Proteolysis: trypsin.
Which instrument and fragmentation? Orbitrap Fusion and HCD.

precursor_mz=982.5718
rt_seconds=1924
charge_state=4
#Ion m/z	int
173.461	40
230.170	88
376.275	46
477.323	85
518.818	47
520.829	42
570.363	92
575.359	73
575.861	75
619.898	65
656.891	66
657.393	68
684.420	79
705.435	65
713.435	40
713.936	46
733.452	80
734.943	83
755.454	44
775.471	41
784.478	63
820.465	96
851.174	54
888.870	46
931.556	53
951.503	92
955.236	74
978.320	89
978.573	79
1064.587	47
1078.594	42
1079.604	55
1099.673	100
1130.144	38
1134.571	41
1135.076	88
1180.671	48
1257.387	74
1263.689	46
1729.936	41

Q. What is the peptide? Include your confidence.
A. [+229.1629]-TSPK[+229.1629]PAVVETVTTAK[+229.1629]PQQIQALMDEVTK[+229.1629]
Reliability: 0.99

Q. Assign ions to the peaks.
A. 230.170 (cleaved tag) | 376.275 (y1) | 477.323 (y2) | 520.829 (b6^2+) | 570.363 (b7^2+) | 619.898 (b8^2+) | 684.420 (b9^2+) | 705.435 (y4) | 733.452 (b15^3+) | 734.943 (b10^2+) | 775.471 (b11-18^2+) | 784.478 (b11^2+) | 820.465 (y5) | 851.174 (b18^3+) | 888.870 (b19^3+) | 931.556 (b20^3+) | 951.503 (y6) | 955.236 (b21^3+) | 978.320 (prec-17^4+) | 978.573 (prec-17^4+ 13C) | 1064.587 (y7) | 1099.673 (b15^2+) | 1130.144 (y16^2+) | 1180.671 (y17^2+) | 1263.689 (y9) | 1729.936 (y13)